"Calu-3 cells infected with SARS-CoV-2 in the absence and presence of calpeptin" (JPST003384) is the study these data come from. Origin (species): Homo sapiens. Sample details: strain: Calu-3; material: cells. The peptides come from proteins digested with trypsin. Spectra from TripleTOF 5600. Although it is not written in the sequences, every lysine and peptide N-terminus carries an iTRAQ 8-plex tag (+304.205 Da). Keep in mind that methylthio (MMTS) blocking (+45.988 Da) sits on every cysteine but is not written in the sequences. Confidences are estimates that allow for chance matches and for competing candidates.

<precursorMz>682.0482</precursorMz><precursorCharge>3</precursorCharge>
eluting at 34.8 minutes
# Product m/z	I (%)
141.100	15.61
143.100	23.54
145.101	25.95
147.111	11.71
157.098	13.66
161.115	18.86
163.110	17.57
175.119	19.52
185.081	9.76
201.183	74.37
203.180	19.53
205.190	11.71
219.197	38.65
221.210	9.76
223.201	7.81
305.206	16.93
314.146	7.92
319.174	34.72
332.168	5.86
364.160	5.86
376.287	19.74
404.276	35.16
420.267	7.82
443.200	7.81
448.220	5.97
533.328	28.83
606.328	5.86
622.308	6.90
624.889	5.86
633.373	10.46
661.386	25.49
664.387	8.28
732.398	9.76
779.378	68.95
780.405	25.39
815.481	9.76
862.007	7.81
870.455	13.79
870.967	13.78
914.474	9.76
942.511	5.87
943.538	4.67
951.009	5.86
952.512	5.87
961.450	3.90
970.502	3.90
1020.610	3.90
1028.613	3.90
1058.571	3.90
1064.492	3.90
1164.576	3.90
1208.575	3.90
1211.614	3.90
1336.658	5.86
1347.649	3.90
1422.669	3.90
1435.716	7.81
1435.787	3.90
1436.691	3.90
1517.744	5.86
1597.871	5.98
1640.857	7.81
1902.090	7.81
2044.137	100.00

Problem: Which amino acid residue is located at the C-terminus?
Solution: Arginine, symbol R.

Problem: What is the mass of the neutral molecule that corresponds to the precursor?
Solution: The expression (m/z − 1.00728) × 3 evaluates to 2043.123 Da.

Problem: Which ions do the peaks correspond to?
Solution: y1 at 175.119, y3 at 319.174, y4 at 448.220, y7 at 779.378, y8^2 at 606.328, y12 at 1640.857, b1 at 404.276, b2 at 533.328, b3 at 661.386, a1 at 376.287, precursor at 2044.137

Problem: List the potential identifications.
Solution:
  VEQATKPSFESGR (99%)

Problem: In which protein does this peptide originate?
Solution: RNA-binding motif protein, X chromosome (RBMX, P38159), residues 81 to 93.

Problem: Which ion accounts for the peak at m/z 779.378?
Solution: That peak, m/z 779.378, is y7: the last 7 residues (PSFESGR), charge 1+.

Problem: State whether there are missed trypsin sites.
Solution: None.

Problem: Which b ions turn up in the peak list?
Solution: b1, b2 and b3.